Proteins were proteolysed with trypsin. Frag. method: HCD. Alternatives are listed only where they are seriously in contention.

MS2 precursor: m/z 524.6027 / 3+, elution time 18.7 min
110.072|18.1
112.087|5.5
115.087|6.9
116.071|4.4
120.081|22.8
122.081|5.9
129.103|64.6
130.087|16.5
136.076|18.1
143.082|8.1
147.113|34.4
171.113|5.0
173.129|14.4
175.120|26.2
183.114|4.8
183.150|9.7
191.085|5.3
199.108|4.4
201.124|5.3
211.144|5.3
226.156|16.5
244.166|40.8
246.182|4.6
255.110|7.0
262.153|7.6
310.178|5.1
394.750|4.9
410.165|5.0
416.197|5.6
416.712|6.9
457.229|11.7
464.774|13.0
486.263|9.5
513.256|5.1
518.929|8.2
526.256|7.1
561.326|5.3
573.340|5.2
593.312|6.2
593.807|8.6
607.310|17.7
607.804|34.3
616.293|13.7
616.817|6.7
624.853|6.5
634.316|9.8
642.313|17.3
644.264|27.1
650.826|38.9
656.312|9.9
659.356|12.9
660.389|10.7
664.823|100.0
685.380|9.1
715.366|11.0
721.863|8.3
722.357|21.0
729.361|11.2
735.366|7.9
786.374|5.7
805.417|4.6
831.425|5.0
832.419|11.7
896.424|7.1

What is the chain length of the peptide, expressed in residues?
Peptide length = 13 residues.

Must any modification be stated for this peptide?
Nope.

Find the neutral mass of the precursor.
1570.786 Da, found by subtracting 1.00728 from the m/z and multiplying the difference by 3.

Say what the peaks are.
147.113: y1 +K; 244.166: y2 +P; 659.356: y6; 464.774: y8++ +IR; 486.263: y12+++; 644.264: b5; 457.229: b7++ +IR; 607.804: b10++ +PFG; 664.823: b11++ +N; 129.103: y1-H2O; 130.087: y1-NH3; 226.156: y2-H2O; 255.110: b2-NH3; 896.424: b7-NH3; 656.312: b11-NH3++; 518.929: p-NH3+++; 416.197: int PFGN; 112.087: Imm-R-NH3; 120.081: Imm-F

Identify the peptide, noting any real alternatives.
  DRENEIRPFGNPK (99%)